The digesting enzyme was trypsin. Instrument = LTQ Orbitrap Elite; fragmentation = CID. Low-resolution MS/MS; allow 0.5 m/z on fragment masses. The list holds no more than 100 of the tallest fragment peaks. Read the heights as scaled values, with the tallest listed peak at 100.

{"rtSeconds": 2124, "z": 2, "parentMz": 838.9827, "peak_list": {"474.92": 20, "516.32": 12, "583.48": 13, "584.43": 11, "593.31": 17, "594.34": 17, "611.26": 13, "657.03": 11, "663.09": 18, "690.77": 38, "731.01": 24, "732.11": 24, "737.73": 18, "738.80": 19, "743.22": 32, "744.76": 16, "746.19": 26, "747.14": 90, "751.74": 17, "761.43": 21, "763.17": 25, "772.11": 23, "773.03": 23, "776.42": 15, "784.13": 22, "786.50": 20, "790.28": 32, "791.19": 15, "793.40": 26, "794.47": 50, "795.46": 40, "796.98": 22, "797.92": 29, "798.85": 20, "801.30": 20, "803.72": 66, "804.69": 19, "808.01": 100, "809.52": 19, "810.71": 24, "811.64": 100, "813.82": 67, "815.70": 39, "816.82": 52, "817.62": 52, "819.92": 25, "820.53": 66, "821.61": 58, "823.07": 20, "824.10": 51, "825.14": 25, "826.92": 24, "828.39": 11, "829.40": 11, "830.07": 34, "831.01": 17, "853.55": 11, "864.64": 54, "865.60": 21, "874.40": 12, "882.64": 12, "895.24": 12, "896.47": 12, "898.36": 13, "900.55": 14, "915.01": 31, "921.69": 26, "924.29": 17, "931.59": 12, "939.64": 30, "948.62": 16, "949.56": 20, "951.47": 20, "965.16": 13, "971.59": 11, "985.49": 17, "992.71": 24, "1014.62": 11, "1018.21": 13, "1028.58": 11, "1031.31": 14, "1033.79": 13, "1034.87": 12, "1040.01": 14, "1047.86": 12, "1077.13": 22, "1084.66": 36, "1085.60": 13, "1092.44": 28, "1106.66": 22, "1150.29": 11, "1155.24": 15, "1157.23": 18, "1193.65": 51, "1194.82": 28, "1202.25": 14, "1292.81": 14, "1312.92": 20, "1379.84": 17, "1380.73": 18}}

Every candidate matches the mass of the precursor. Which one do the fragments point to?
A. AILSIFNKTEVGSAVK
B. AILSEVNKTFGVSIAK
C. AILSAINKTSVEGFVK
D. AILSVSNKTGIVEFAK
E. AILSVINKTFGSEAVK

Best fit: D

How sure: 99%
Ions assigned:
593.31,y5
690.77,y13(2+)
747.14,y14(2+)
803.72,y15(2+)
830.07,p-18(2+)
864.64,y8
865.60,y8 isotope
971.59,b10
992.71,y9
1084.66,b11
1085.60,b11 isotope
1106.66,y10
1193.65,y11
1194.82,y11 isotope
1292.81,y12
1312.92,b13
1379.84,y13
1380.73,y13 isotope